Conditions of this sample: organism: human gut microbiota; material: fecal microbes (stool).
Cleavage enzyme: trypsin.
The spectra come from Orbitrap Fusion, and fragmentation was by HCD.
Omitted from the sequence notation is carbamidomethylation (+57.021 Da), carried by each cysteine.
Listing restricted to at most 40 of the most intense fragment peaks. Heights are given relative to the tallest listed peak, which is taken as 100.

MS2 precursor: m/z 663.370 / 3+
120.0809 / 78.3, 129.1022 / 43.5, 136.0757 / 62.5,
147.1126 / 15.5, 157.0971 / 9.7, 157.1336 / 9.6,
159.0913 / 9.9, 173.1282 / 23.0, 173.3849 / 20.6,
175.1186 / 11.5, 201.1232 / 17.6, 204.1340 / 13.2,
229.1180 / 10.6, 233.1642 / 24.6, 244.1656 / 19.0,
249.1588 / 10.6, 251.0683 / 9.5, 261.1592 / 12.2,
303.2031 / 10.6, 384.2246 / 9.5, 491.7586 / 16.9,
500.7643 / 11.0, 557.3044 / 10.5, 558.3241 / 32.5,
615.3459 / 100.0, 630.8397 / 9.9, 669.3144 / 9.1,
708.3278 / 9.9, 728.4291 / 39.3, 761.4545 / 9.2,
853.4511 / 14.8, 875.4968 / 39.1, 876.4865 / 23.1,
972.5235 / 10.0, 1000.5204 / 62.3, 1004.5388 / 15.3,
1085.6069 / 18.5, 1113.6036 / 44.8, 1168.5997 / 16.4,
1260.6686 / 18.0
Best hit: DINRPIGSFIFLGPTGVGK (99%)
Modifications: none | Molecular formula: C92H146N24O25 | Monoisotopic mass: 1987.0891 Da | Intensity explained: 71% | Backbone bonds with an ion: 10 of 18 | Neutral mass: 1987.088 Da
Assigned peaks: 120.0809 is Imm-F, 129.1022 is y1-H2O+, 147.1126 is y1+, 157.0971 is internal-GV, 201.1232 is a2+, 204.1340 is y2+, 229.1180 is b2+, 233.1642 is internal-FI-CO, 261.1592 is internal-FI, 303.2031 is y3+, 491.7586 is b9-H2O++, 500.7643 is b9++, 557.3044 is b10++, 558.3241 is y6+, 615.3459 is y7+, 630.8397 is b11++, 728.4291 is y8+, 853.4511 is b8+, 875.4968 is y9+, 972.5235 is a9+, 1000.5204 is b9+, 1085.6069 is a10+, 1113.6036 is b10+, 1260.6686 is b11+